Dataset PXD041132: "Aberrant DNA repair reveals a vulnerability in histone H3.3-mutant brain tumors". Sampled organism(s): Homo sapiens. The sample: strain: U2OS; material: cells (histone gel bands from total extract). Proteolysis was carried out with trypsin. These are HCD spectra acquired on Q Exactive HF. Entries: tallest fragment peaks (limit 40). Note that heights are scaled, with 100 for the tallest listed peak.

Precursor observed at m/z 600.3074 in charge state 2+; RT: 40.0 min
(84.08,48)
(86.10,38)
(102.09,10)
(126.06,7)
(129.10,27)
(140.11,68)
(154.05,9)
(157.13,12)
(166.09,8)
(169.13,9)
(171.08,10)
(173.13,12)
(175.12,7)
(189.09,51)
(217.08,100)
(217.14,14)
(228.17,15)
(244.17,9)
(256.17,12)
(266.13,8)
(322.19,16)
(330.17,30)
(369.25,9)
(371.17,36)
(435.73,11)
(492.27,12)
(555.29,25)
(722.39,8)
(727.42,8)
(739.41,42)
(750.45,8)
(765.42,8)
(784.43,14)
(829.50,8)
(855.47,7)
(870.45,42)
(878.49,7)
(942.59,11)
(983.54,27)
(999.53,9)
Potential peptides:
1) SELMK[Propionyl]K[Propionyl]HQS - 0.90
Elemental formula: C51H86N14O17S
Calculated monoisotopic mass: 1198.6016 Da
Bonds covered: 5 of 8
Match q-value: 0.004
Fragment annotation: y3 = 371.17 | y4 = 555.29 | y5 = 739.41 | y6 = 870.45 | y6++ = 435.73 | y7 = 983.54 | y7++ = 492.27 | b2 = 217.08 | b3 = 330.17 | y5-NH3 = 722.39 | a2 = 189.09 | internal HQ = 266.13 | internal K[Propionyl]H = 322.19 | internal K[Propionyl]K[Propionyl] = 369.25 | imm. L/I = 86.10